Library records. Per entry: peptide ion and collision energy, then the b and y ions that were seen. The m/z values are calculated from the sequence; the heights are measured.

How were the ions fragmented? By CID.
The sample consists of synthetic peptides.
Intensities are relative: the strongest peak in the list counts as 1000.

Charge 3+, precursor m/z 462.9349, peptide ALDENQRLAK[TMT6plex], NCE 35
```text
185.1284 (I=60) "b2"
300.1554 (I=20) "b3"
358.7527 (I=30) "y4++"
376.2757 (I=80) "y1"
414.2039 (I=40) "b7++"
422.7820 (I=40) "y5++"
429.1980 (I=50) "b4"
447.3128 (I=120) "y2"
479.8034 (I=70) "y6++"
506.2645 (I=40) "b9++"
544.3247 (I=90) "y7++"
560.3969 (I=20) "y3"
601.8382 (I=1000) "y8++"
658.3802 (I=30) "y9++"
```

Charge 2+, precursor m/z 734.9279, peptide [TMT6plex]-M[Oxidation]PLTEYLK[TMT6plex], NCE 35
```text
376.2757 (I=230) "y1"
377.2056 (I=510) "b1"
489.3598 (I=110) "y2"
546.8287 (I=60) "y7++"
587.3424 (I=70) "b3"
652.4232 (I=260) "y3"
688.3901 (I=30) "b4"
781.4657 (I=90) "y4"
817.4327 (I=130) "b5"
882.5134 (I=130) "y5"
980.4960 (I=50) "b6"
995.5975 (I=10) "y6"
1092.6503 (I=1000) "y7"
1093.5801 (I=760) "b7"
```

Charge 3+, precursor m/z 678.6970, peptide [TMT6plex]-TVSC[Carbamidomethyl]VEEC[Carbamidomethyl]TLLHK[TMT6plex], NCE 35
```text
257.1710 (I=150) "y2++"
313.7130 (I=80) "y3++"
331.2179 (I=40) "b1"
370.2550 (I=40) "y4++"
376.2757 (I=500) "y1"
420.7789 (I=40) "y5++"
430.2863 (I=70) "b2"
500.7942 (I=110) "y6++"
513.3347 (I=1000) "y2"
517.3184 (I=220) "b3"
565.3155 (I=110) "y7++"
626.4187 (I=500) "y3"
629.8368 (I=70) "y8++"
739.5027 (I=140) "y4"
759.3863 (I=10) "y10++"
776.4174 (I=350) "b5"
802.9023 (I=40) "y11++"
829.9076 (I=190) "b12++"
840.5505 (I=110) "y5"
852.4365 (I=40) "y12++"
905.4600 (I=260) "b6"
1000.5811 (I=50) "y6"
1034.5026 (I=170) "b7"
1129.6237 (I=20) "y7"
1194.5332 (I=30) "b8"
1295.5809 (I=50) "b9"
1408.6649 (I=40) "b10"
1521.7490 (I=80) "b11"
```

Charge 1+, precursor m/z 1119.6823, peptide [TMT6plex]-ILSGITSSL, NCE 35
```text
343.2543 (I=130) "b1"
456.3383 (I=280) "b2"
543.3704 (I=270) "b3"
600.3918 (I=570) "b4"
664.3512 (I=10) "y7"
713.4759 (I=1000) "b5"
777.4352 (I=80) "y8"
814.5236 (I=720) "b6"
901.5556 (I=510) "b7"
988.5876 (I=560) "b8"
```

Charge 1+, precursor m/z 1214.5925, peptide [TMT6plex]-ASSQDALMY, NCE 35
```text
388.2393 (I=30) "b2"
475.2714 (I=30) "b3"
603.3300 (I=70) "b4"
718.3569 (I=820) "b5"
789.3940 (I=510) "b6"
902.4781 (I=1000) "b7"
1033.5186 (I=960) "b8"
```

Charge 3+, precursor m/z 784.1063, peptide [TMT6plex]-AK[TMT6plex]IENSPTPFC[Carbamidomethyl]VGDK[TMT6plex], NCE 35
```text
376.2757 (I=769) "y1"
450.7996 (I=308) "b4++"
491.3027 (I=154) "y2"
507.8210 (I=308) "b5++"
526.2758 (I=615) "y7++"
548.3242 (I=846) "y3"
551.3370 (I=615) "b6++"
599.8635 (I=154) "b7++"
625.3260 (I=231) "y9++"
647.3926 (I=539) "y4"
650.3873 (I=1000) "b8++"
668.8420 (I=77) "y10++"
771.5493 (I=77) "b3"
772.4479 (I=385) "b10++"
807.4232 (I=615) "y5"
852.4632 (I=231) "b11++"
900.5919 (I=77) "b4"
901.9974 (I=308) "b12++"
930.5081 (I=154) "b13++"
954.4916 (I=154) "y6"
988.0216 (I=1000) "b14++"
1014.6348 (I=154) "b5"
1051.5444 (I=846) "y7"
1101.6669 (I=308) "b6"
1152.5920 (I=77) "y8"
1249.6448 (I=231) "y9"
1299.7672 (I=461) "b8"
```